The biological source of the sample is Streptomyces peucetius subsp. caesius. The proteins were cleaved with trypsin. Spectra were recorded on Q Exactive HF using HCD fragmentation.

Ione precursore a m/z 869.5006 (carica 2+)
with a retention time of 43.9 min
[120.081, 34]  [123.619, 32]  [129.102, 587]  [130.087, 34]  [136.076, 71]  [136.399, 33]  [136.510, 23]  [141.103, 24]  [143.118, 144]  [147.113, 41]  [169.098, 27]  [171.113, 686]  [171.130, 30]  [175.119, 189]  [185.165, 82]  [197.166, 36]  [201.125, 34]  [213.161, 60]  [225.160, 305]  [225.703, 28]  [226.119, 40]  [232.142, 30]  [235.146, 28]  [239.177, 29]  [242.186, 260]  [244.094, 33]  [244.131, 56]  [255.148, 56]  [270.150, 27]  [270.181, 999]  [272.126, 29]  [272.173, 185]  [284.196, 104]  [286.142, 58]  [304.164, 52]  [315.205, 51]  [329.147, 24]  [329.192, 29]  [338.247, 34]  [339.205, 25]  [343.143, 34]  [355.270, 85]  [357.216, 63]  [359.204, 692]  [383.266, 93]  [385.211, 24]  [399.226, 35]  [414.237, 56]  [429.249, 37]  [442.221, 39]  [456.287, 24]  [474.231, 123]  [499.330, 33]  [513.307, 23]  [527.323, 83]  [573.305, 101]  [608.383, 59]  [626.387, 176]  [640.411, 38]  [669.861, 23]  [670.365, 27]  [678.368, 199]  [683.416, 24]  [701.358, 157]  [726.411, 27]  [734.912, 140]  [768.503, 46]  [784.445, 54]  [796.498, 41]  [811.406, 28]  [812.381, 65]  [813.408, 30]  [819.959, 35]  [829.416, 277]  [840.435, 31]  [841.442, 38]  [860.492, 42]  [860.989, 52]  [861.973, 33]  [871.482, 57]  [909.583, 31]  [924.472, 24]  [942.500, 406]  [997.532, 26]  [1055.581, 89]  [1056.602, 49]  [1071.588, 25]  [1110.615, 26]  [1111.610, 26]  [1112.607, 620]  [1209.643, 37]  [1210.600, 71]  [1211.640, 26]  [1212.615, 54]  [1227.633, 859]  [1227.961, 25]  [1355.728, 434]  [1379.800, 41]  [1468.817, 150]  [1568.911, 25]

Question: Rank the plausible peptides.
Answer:
  VAVLKDGLLQQVDSPR, 99%

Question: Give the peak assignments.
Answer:
ion	m/z
a2	143.12
b2	171.11
y1	175.12
internal VL-CO	185.17
internal VL	213.16
a3	242.19
internal KD	244.13
y2-NH3	255.15
b3	270.18
y2	272.17
internal AVL	284.20
internal DGL	286.14
a4	355.27
internal LKD	357.22
y3	359.20
b4	383.27
internal DGLL	399.23
internal LKDG	414.24
y4	474.23
y5	573.31
b6-H2O	608.38
b6	626.39
y12-NH3 2+	669.86
y12-NH3 2+ iso1	670.37
y12 2+	678.37
b7	683.42
y6	701.36
y13 2+	734.91
a8	768.50
y14 2+	784.45
b8	796.50
y7-H2O	811.41
y15 2+	819.96
y7	829.42
precursor-H2O 2+	860.49
precursor-NH3 2+	860.99
b9	909.58
y8	942.50
y9	1055.58
y10	1112.61
y11-NH3	1210.60
y11	1227.63
y12	1355.73
b13	1379.80
y13	1468.82

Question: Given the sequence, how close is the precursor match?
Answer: m/z (calc) = 869.4965; error = +4.7 ppm.

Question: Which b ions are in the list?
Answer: b2, b3, b4, b6, b7, b8, b9 and b13.

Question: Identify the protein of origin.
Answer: Sn-glycerol-3-phosphate ABC transporter ATP-binding protein UgpC (ugpC, A0ABY6I7G6), residues 206 to 221.

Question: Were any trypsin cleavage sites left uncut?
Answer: n = 1; after K5.